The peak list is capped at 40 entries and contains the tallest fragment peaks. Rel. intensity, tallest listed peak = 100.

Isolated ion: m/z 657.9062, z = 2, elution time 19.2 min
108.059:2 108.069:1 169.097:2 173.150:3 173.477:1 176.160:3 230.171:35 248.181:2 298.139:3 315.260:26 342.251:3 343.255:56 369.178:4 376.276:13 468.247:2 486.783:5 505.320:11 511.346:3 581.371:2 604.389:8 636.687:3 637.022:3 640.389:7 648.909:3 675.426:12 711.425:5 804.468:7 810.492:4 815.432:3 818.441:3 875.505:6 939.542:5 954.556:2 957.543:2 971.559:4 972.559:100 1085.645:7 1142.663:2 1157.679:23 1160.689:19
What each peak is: 376.276 [y(1) +K[TMT6plex]], 505.320 [y(2) +E], 604.389 [y(3) +V], 675.426 [y(4) +A], 804.468 [y(5) +E], 875.505 [y(6) +A], 972.559 [y(7) +P], 486.783 [y(7)^2+], 343.255 [b(1) +[TMT6plex]-L], 511.346 [b(3) +PA], 640.389 [b(4) +E], 711.425 [b(5) +A], 810.492 [b(6) +V], 939.542 [b(7) +E], 954.556 [y(7)-H2O], 315.260 [a(1)], 169.097 [PA internal], 298.139 [PAE internal], 369.178 [PAEA internal], 468.247 [PAEAV internal], 230.171 [whole tag]
Call: [TMT6plex]-LPAEAVEK[TMT6plex], 99%
Modified residues: a TMT 6/10/11-plex tag on the N-terminus and a TMT 6/10/11-plex tag on K8
Theoretical neutral mass: 1313.7960 Da
Matched intensity: 78%
Bond coverage: 7 of 7
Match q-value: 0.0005
Protein: SM/Sec1-family protein (CHLRE_11g467699v5, A0A2K3D7R4)
Protein positions: 117-124
Protein's organism: Chlamydomonas reinhardtii
Order taken from the database: none

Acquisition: The sample was obtained from Chlamydomonas reinhardtii. Sample details: material: extracellular vesicles from culture medium. The proteins had been digested by trypsin. For these measurements the instrument was Orbitrap Fusion and fragmentation was done by HCD.